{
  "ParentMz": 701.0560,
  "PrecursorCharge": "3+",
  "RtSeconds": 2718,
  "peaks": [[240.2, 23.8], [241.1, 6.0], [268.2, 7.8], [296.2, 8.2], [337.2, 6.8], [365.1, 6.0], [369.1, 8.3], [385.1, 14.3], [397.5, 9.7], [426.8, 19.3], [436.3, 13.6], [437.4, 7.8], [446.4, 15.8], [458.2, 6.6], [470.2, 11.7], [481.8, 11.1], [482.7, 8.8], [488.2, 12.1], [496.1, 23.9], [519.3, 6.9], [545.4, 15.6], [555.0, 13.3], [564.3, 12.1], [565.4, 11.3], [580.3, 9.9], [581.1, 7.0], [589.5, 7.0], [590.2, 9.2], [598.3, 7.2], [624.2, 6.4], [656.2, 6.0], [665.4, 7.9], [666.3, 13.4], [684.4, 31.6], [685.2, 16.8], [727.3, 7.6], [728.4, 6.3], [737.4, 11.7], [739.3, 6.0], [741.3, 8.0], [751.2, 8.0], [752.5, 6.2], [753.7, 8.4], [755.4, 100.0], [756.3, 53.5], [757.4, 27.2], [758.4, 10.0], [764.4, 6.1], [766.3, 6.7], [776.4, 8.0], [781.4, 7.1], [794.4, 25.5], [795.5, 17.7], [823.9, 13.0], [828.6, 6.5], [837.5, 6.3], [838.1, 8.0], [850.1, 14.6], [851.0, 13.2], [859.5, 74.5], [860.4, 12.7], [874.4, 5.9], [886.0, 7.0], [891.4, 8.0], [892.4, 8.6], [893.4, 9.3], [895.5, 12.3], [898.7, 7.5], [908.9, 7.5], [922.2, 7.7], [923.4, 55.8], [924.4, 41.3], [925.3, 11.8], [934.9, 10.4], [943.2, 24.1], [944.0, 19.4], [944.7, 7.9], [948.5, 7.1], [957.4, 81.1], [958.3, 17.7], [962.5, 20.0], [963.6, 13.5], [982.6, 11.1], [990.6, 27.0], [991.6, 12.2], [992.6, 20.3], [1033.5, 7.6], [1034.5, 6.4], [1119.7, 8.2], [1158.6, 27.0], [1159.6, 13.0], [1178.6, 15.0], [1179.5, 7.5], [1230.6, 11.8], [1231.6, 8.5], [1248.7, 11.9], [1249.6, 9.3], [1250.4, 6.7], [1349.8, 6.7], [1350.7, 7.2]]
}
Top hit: KEETPVAPAPVETKPAAPVVA
Confidence: 0.99
Theoretical neutral mass: 2100.1467 Da; Precursor error: -0.2 ppm; Matched intensity: 41%; Cleavages seen: 11 of 20; Observed mass: 2100.146 Da
Marked peaks: b2-H2O = 240.2, y4 = 385.1, b8 2+ = 426.8, b4-H2O = 470.2, b4 = 488.2, y12 2+ = 590.2, b6-H2O or b13-H2O 2+ = 666.3, b6 = 684.4, b6 M+1 = 685.2, b7-H2O = 737.4, y8 = 752.5, b7 = 755.4, b7 M+1 = 756.3, b16 2+ = 823.9, a9 = 895.5, b9 = 923.4, b9 M+1 = 924.4, b19 2+ = 957.4, y10 = 982.6, b11 = 1119.7, y12 = 1178.6, y12 M+1 = 1179.5, b12-H2O = 1230.6, b12-H2O M+1 = 1231.6, b12 = 1248.7, b13 = 1349.8

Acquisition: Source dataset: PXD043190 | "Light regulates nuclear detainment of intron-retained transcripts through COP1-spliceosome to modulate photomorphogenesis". Source species: Arabidopsis thaliana. Sample conditions: genotype: DCS5 overexpression (YFP tag); treatment: immunoprecipitation bait DCS5 (YFP tag). The digestion used trypsin. The instrument was Orbitrap Fusion, and the fragmentation method was HCD. Fragment masses are of low resolution, good to about 0.5 m/z.